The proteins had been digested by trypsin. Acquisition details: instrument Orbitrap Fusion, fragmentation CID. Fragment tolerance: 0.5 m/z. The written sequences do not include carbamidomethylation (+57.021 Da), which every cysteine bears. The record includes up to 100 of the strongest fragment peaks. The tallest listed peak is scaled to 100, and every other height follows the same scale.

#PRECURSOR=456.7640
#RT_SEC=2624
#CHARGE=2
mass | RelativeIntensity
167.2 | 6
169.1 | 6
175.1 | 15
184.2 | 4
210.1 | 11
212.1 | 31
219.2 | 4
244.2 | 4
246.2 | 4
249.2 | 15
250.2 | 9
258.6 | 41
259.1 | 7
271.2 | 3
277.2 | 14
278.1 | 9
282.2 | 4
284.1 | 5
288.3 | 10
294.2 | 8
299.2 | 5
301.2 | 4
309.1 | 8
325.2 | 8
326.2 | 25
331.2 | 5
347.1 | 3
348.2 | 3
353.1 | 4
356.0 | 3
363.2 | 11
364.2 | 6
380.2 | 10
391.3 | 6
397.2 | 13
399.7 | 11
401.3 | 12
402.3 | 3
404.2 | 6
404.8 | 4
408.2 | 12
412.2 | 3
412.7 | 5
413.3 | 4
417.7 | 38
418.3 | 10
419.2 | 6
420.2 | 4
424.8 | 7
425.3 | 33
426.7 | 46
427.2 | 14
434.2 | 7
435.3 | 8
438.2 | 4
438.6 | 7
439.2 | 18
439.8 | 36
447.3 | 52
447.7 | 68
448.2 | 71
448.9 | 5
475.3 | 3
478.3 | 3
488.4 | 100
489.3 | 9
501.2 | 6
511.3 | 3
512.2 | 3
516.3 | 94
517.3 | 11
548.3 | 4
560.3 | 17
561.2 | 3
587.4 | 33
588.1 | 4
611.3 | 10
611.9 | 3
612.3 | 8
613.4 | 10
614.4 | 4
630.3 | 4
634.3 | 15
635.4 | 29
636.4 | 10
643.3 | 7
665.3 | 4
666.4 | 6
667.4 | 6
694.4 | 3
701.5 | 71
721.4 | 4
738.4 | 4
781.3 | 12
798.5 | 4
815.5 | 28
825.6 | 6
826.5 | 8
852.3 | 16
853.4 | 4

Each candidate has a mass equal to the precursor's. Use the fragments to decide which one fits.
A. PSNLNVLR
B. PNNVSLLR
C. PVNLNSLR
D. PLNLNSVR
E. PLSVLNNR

Answer: B
Ion matches (b and y): 9 for A, 15 for B, 6 for C, 8 for D and 7 for E.

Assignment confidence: 0.99
Peaks accounted for: y1 = 175.1, a2 = 184.2, b2 = 212.1, y2-NH3 = 271.2, y2 = 288.3, b3-NH3 = 309.1, b3 = 326.2, y3 = 401.3, y3 iso1 = 402.3, b4-NH3 or y7++ = 408.2, b4 = 425.3, p-H2O++ = 448.2, y4 = 488.4, y4 iso1 = 489.3, y5 = 587.4, y6 = 701.5, b7-NH3 = 721.4, b7 = 738.4, y7-NH3 = 798.5, y7 = 815.5